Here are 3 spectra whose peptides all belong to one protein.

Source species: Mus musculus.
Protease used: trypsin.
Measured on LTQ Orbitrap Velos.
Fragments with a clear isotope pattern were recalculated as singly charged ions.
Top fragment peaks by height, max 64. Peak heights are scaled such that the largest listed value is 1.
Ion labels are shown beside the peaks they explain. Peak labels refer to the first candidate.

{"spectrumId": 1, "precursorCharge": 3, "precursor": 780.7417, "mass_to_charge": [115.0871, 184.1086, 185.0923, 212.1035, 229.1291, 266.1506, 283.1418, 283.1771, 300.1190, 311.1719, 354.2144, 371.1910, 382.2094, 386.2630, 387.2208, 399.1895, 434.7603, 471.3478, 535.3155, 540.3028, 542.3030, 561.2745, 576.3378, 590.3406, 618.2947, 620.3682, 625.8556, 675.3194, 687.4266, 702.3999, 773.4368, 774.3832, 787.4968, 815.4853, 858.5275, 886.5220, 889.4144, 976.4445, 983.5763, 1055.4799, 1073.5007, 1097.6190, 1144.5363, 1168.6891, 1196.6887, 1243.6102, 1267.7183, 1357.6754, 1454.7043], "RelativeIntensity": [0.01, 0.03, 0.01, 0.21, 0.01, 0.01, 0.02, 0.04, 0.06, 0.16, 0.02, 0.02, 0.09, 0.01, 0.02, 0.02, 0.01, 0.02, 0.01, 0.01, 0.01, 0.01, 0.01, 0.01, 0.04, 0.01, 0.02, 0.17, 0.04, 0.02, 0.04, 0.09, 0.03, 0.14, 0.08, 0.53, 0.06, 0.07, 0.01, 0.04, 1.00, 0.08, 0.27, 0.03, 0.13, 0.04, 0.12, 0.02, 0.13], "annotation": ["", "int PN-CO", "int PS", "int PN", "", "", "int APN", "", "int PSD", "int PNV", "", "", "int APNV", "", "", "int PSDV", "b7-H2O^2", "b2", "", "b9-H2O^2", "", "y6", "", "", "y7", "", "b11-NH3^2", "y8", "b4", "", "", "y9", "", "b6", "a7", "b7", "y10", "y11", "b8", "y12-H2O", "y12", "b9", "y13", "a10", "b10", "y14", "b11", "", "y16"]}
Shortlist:
#1 IK(tmt)TDGAAPNVAPSDVGGGGGTNR (0.99)

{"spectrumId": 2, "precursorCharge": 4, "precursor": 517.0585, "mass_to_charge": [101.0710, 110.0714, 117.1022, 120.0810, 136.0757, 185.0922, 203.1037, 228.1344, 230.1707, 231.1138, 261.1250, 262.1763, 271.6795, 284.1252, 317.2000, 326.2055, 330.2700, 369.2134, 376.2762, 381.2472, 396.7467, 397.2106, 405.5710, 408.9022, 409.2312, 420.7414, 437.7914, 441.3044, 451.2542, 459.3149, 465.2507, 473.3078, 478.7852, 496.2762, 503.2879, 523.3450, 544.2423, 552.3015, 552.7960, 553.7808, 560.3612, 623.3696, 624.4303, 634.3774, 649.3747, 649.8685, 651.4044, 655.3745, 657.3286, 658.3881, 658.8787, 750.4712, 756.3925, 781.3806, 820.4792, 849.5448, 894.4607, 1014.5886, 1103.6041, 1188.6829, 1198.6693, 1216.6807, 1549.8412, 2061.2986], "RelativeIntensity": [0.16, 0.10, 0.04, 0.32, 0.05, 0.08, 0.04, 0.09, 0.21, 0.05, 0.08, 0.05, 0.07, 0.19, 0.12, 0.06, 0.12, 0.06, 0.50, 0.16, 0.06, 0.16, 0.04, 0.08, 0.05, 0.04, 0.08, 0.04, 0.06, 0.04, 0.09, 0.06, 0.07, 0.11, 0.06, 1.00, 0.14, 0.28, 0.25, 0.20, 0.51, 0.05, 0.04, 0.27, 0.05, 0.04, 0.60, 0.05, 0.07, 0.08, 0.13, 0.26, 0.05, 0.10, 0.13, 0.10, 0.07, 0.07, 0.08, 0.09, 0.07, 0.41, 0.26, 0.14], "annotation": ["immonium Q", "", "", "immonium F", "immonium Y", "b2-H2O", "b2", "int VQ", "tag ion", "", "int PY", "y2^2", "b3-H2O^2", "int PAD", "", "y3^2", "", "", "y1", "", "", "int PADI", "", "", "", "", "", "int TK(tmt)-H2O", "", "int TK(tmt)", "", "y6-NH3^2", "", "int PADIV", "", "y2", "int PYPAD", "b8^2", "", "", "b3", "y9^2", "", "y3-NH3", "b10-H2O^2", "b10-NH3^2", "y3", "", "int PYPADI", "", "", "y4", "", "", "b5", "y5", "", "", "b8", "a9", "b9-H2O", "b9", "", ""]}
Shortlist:
#1 TTK(tmt)PYPADIVVQFK(tmt) (0.99)

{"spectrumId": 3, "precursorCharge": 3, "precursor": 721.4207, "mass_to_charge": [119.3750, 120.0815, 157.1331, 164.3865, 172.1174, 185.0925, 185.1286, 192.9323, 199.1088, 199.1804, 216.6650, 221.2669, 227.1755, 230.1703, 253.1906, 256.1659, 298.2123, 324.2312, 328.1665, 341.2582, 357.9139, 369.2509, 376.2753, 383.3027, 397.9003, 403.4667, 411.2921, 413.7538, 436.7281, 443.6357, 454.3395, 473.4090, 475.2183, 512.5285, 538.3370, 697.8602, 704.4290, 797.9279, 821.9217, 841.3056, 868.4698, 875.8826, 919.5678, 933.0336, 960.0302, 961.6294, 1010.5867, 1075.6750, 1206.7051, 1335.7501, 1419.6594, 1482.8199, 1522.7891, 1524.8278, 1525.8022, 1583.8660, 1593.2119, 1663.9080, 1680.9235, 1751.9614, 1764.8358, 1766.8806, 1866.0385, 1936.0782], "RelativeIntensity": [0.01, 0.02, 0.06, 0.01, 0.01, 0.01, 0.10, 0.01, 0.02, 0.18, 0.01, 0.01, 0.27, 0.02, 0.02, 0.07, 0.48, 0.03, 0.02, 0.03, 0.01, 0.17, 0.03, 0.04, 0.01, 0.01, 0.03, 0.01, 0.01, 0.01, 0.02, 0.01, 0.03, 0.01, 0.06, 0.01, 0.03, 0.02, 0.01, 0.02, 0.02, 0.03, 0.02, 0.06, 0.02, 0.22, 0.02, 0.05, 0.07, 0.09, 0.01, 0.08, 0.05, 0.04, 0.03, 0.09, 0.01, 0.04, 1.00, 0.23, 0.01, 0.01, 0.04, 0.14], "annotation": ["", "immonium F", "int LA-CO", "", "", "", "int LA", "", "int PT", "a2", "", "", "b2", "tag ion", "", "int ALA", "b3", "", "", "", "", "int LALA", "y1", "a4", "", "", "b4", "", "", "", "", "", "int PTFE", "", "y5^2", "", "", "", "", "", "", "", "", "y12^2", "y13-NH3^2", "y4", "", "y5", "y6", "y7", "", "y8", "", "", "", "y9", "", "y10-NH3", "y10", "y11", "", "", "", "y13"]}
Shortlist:
#1 ILALAPTFEMNPMK(tmt)K(tmt) (0.99)

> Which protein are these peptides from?
Contactin-1 (Cntn1, P12960).

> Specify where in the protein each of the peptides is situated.
TTKPYPADIVVQFK (236-249), ILALAPTFEMNPMKK (408-422), IKTDGAAPNVAPSDVGGGGGTNR (701-723).

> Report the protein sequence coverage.
Coverage: 52 of 1020 residues, 5%.